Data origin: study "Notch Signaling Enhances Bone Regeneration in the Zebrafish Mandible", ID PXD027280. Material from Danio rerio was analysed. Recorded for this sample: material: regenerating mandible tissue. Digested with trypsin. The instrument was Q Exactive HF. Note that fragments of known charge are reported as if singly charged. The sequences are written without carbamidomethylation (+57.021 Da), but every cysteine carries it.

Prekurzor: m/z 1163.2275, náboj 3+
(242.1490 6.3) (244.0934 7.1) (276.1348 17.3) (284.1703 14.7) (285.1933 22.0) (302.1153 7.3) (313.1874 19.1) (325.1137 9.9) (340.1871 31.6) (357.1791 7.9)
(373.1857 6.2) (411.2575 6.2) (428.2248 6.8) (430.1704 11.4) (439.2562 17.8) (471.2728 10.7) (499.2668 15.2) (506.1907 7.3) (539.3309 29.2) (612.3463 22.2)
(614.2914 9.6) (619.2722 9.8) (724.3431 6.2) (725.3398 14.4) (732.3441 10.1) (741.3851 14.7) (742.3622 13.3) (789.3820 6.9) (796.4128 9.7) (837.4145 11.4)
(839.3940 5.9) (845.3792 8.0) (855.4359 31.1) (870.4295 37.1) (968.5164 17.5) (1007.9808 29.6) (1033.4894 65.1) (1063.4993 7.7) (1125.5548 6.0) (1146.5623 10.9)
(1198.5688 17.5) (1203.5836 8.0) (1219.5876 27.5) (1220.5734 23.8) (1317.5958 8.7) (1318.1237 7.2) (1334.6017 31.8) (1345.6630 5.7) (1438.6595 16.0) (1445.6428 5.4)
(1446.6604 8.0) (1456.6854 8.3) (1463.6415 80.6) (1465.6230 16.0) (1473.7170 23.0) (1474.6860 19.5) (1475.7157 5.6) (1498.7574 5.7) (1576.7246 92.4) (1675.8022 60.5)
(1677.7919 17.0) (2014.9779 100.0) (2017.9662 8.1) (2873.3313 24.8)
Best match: AAGLWDQLLDDFQPEIVIEDWYEESQLHK (99%)
Formula: C160H231N37O51; Calculated monoisotopic mass: 3486.6620 Da; Error: -0.4 ppm; Explained intensity: 76%; Cleavages seen: 19 of 28; Protein: F-box only protein 50 (nccrp1, Q568V3); Taxon: Danio rerio; Precursor neutral mass: 3486.661 Da; Order taken from the database: A1-L4, P14-I16, S25-L27, H28-K29
Interpreted peaks: y2 (284.1703), y5 (612.3463), y6 (741.3851), y7 (870.4295), y8 (1033.4894), y9 (1219.5876), y10 (1334.6017), y11 (1463.6415), y12 (1576.7246), y13 (1675.8022), y16 (2014.9779), y16++ (1007.9808), b4 (313.1874), b5 (499.2668), b6 (614.2914), b7 (742.3622), b8 (855.4359), b9 (968.5164), b11 (1198.5688), b12 (1345.6630), b13 (1473.7170), y10-NH3 (1317.5958), y11-H2O (1445.6428), y17-NH3++ (1063.4993), b7-H2O (724.3431), b8-H2O (837.4145), b13-NH3 (1456.6854), a4 (285.1933), a5 (471.2728), internal QL (242.1490), internal DQ (244.0934), internal FQ (276.1348), internal WD (302.1153), internal PEI (340.1871), internal DQL (357.1791), internal FQP (373.1857), internal WDQ (430.1704), internal PEIV (439.2562), internal DDFQ (506.1907)